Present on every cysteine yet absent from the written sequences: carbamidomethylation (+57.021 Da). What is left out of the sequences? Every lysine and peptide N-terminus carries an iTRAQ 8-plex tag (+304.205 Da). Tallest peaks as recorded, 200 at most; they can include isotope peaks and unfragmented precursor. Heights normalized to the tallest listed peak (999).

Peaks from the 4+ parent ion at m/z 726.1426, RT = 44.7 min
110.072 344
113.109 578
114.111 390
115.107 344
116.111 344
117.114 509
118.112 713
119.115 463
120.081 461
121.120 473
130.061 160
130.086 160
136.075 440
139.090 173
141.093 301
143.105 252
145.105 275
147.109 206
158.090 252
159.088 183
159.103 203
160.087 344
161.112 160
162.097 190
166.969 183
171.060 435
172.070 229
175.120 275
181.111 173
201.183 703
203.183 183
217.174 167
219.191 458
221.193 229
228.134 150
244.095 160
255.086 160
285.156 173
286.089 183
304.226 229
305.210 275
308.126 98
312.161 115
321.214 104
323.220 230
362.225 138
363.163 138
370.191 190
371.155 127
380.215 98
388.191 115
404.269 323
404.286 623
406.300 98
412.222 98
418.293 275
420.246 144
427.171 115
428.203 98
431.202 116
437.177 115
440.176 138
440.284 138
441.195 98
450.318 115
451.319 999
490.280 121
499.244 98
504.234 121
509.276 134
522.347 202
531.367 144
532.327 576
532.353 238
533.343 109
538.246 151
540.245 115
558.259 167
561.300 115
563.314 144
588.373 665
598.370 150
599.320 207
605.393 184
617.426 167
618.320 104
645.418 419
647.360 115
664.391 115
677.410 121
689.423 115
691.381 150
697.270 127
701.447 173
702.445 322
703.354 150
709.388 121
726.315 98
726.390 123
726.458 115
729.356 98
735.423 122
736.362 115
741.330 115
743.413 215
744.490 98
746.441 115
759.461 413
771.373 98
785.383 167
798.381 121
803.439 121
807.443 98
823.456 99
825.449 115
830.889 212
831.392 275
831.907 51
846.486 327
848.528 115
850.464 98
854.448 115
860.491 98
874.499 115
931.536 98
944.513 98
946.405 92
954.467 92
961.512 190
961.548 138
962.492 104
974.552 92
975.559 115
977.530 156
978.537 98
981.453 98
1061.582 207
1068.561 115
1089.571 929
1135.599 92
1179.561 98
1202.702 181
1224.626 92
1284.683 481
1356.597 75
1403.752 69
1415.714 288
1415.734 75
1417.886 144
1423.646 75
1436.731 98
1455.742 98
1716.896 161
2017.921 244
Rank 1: VQLGGSDQLGNIMSGYEFIHK
Estimated confidence: 0.90
Also possible: none in contention
Mods: only the fixed ones
Monoisotopic mass: 2900.5316 Da
Residues whose order the peaks leave open: L9-I12, G15-E17
Identified fragments: imm H at 110.072, reporter ion at 113.109, reporter ion at 114.111, reporter ion at 115.107, reporter ion at 116.111, reporter ion at 117.114, reporter ion at 118.112, reporter ion at 119.115, reporter ion at 121.120, imm Y at 136.075, internal LGG at 228.134, internal LGN at 285.156, cleaved tag at 305.210, b1 at 404.286, internal YEF at 440.176, y1 at 451.319, b2 at 532.327, y2 at 588.373, y7++ at 599.320, a3 at 617.426, b3 at 645.418, y3 at 701.447, b4 at 702.445, b5 at 759.461, b6 at 846.486, y4 at 848.528, b7 at 961.512, y14-NH3++ at 962.492, a8 at 1061.582, b8 at 1089.571, y8 at 1284.683, y9 at 1415.714

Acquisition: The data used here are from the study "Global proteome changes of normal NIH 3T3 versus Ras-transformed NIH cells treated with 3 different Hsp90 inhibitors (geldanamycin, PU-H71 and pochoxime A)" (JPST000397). organism=Mus musculus. The sample: material: cultured fibroblast cells; time: 24 h treatment; medium: DMEM with 10% fetal bovine serum; mixed in run: normal NIH-3T3 and Ras-transformed NIH-3T3 cells treated with vehicle (DMSO), geldanamycin, PU-H71 or pochoxime A. The protein sample was treated with trypsin for digestion. Instrument | TripleTOF 5600.